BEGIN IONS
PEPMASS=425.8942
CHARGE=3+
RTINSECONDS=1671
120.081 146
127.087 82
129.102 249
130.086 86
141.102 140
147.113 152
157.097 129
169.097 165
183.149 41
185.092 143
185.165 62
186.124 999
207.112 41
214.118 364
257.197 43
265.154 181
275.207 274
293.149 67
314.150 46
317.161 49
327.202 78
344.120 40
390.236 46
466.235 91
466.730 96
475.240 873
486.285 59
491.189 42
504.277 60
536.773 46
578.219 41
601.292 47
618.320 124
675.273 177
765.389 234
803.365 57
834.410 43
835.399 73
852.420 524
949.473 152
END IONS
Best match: NVIPSFNNDKK (99%)
Mods: none
Molecular formula: C56H90N16O18
Calculated monoisotopic mass: 1274.6619 Da
Error: -0.9 ppm
Bonds covered: 9 of 10
Assignments:
147.11 → y_1
275.21 → y_2
390.24 → y_3
504.28 → y_4
618.32 → y_5
765.39 → y_6
852.42 → y_7
949.47 → y_8
475.24 → y_8^2
317.16 → y_8^3
214.12 → b_2
327.20 → b_3
129.10 → y_1-H2O
130.09 → y_1-NH3
257.20 → y_2-H2O
601.29 → y_5-NH3
834.41 → y_7-H2O
835.40 → y_7-NH3
466.24 → y_8-H2O^2
466.73 → y_8-NH3^2
186.12 → a_2
157.10 → internal PS-CO
185.09 → internal PS
344.12 → internal NND
491.19 → internal FNND
675.27 → internal PSFNND
120.08 → imm(F)

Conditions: Recorded for this sample: run type: standard. Fragmentation = HCD. Material: synthetic peptides.